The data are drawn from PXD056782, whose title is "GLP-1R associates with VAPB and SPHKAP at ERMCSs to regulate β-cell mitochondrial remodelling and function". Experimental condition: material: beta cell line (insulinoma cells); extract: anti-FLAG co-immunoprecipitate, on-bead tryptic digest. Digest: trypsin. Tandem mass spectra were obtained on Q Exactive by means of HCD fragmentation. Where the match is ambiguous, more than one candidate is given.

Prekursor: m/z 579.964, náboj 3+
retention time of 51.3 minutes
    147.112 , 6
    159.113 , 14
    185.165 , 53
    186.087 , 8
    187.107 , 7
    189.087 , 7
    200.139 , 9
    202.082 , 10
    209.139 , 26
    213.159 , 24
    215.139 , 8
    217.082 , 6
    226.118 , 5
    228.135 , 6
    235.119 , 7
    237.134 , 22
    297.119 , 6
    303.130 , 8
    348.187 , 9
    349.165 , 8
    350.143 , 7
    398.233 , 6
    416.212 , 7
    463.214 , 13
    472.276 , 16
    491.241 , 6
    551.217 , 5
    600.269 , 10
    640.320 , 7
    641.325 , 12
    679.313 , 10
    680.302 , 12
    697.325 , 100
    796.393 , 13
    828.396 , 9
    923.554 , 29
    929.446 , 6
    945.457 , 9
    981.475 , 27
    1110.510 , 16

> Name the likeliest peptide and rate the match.
VLTSNLEGQVPHDSNK, 0.99

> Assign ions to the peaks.
697.33: y6, 185.17: a2, 981.48: y9, 213.16: b2, 1110.51: y10, 796.39: y7, 463.21: y4, 680.30: y6-NH3, 679.31: y6-H2O, 202.08: int SN, 600.27: y5, 200.14: int NL-CO, 348.19: y3, 349.17: y6^2+, 303.13: int TSN, 215.14: int LT, 186.09: int GQ, 416.21: int LTSN, 189.09: int TS, 350.14: int PHD, 235.12: int PH, 228.14: int NL, 491.24: y9^2+, 147.11: y1, 551.22: int PHDSN

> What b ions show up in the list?
b2.